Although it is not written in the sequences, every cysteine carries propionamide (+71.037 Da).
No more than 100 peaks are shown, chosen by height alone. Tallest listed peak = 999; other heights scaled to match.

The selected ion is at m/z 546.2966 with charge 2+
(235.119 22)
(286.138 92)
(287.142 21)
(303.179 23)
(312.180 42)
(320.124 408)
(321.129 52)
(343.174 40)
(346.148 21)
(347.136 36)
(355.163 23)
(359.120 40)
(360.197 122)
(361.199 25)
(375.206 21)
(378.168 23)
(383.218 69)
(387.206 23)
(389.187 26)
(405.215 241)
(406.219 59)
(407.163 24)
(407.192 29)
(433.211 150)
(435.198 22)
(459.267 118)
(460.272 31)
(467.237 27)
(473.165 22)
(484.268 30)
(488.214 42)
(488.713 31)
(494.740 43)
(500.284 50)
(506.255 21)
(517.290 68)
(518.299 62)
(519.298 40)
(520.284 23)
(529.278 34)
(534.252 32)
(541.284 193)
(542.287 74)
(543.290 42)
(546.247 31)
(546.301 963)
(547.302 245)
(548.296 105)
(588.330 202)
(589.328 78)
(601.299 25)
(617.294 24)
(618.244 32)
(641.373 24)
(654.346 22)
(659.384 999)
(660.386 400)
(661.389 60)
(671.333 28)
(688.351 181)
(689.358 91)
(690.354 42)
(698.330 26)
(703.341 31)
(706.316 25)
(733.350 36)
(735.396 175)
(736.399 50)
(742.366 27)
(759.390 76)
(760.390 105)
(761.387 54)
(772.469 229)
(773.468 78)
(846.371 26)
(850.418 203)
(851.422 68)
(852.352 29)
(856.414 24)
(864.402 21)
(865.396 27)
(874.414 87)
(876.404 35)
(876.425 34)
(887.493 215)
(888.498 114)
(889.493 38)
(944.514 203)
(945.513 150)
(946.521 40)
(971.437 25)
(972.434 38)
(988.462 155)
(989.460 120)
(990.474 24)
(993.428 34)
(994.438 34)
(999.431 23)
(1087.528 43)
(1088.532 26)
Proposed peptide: FGDIISVGQR
Confidence in the match: confident
Formula: C48H78N14O15
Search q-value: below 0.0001
Protein: Isochorismatase domain-containing protein 1 (ISOC1, Q96CN7)
Species: Homo sapiens
Neutral mass: 1090.579 Da
Order not shown by the fragments: I5-S6, Q9-R10
Assignments:
y6	659.384
b3	320.124
y6 M+1	660.386
a4	405.215
y7	772.469
y8	887.493
y9	944.514
b4	433.211
y9 M+1	945.513
y3	360.197
y4	459.267
y8 M+1	888.498
GDI internal	286.138
y7 M+1	773.468
y6 M+2	661.389
a4 M+1	406.219
b3 M+1	321.129
y3-NH3	343.174
y9 M+2	946.521
y5-NH3	529.278
y4 M+1	460.272
y3 M+1	361.199
y6-H2O	641.373
y2	303.179
GDI internal M+1	287.142

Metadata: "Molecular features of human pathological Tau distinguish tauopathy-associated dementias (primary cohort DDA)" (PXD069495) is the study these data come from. Organism(s): Homo sapiens. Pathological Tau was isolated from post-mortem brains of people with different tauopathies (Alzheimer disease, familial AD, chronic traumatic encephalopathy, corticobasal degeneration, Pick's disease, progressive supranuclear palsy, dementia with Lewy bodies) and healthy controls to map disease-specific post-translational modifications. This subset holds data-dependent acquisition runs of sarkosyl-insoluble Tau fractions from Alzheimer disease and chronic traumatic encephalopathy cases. Recorded for this sample: material: cerebral cortex; clinical group: chronic traumatic encephalopathy; extract: sarkosyl-insoluble fraction. The proteins were cleaved with trypsin. Mass spectrometer: timsTOF Pro.